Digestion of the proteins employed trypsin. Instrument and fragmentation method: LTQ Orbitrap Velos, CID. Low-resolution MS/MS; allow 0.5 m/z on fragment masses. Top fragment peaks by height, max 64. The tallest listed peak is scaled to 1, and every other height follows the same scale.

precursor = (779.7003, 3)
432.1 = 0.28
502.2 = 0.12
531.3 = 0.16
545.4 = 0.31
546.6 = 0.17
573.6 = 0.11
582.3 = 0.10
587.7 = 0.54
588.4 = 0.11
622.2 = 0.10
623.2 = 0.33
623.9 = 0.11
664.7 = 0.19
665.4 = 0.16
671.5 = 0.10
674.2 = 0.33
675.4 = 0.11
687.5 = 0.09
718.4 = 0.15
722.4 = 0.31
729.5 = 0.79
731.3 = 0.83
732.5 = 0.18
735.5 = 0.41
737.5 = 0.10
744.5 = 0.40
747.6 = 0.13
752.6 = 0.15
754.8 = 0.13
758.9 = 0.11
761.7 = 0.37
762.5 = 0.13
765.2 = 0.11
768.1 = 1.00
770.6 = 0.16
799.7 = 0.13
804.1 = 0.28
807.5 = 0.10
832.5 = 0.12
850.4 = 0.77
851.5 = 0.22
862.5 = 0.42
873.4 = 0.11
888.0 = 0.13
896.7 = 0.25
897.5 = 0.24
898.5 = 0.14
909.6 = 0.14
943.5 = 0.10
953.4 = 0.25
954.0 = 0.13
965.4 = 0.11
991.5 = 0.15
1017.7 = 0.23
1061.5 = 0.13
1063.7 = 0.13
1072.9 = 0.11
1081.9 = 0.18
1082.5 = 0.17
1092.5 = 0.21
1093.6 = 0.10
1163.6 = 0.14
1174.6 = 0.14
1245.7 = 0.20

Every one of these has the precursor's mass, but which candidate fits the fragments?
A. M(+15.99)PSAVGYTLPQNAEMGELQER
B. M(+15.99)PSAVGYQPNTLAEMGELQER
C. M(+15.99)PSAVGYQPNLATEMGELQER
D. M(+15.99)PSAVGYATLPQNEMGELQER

The answer is C. b and y ions that find a matching peak: 10 for A, 13 for B, 17 for C and 9 for D.

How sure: 0.99
Fragment ions: y6+ at 731.3 | b14-H2O++ at 729.5 | b8+ at 850.4 | b11++ at 587.7 | y7+ at 862.5 | y13++ at 744.5 | b12++ at 623.2 | y5+ or b13++ at 674.2 | y4+ at 545.4 | b7+ at 722.4 | y3+ at 432.1 | b15++ at 804.1 | b18++ at 953.4 | b19++ at 1017.7 | b8+ M+1 at 851.5 | y9+ at 1092.5 | b12+ at 1245.7 | b20++ at 1081.9 | y6+ M+1 at 732.5 | b10++ or a6+ at 531.3 | y8+ at 991.5 | b11+ at 1174.6 | y10+ at 1163.6 | b10+ at 1061.5 | b5+ at 502.2 | b16++ or b8-H2O+ at 832.5 | y10++ at 582.3 | y9+ M+1 at 1093.6